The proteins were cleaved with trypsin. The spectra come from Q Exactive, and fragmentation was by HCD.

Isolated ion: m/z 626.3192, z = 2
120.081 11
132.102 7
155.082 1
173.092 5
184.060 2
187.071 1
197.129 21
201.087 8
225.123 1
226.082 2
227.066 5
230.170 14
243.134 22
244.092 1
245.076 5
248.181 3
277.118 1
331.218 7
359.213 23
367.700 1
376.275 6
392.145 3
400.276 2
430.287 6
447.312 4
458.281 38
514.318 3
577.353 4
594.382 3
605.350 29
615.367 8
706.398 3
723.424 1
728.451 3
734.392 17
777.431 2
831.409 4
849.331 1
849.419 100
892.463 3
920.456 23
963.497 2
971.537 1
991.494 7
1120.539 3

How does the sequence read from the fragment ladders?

Neutral mass 1250.624 Da (precursor m/z 626.3192, 2+).

b series from the N-terminal end, starting value H+ (1.007):
b1 359.213: +358.206 = E with the terminal +229.16
b2 458.281: +99.068 = V
b3 605.350: +147.069 = F
b4 734.392: +129.042 = E
b5 849.419: +115.027 = D
b6 920.456: +71.037 = A
b7 991.494: +71.038 = A
b8 1120.539: +129.045 = E
From: last b ion; to: whole peptide (MH+ - H2O); difference: 113.08 = L/I

We match the spectrum to [TMT6plex]-EVFEDAAEI, calculated mass 1250.623 Da. The steps do not tell L from I, so the letters chosen there are not shown by the ladders.

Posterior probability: 0.99
Peak assignments: y1 132.102, b1 359.213, b2 458.281, b3 605.350, b4 734.392, b5 849.419, b6 920.456, b7 991.494, b8 1120.539, y2-H2O 243.134, b5-H2O 831.409, a1 331.218, a2 430.287, a3 577.353, a4 706.398, a6 892.463, a7 963.497, internal AE-CO 173.092, internal DA 187.071, internal AE 201.087, internal ED-H2O 227.066, internal ED 245.076, internal FE 277.118, internal FED 392.145, imm. F 120.081, cleaved tag 230.170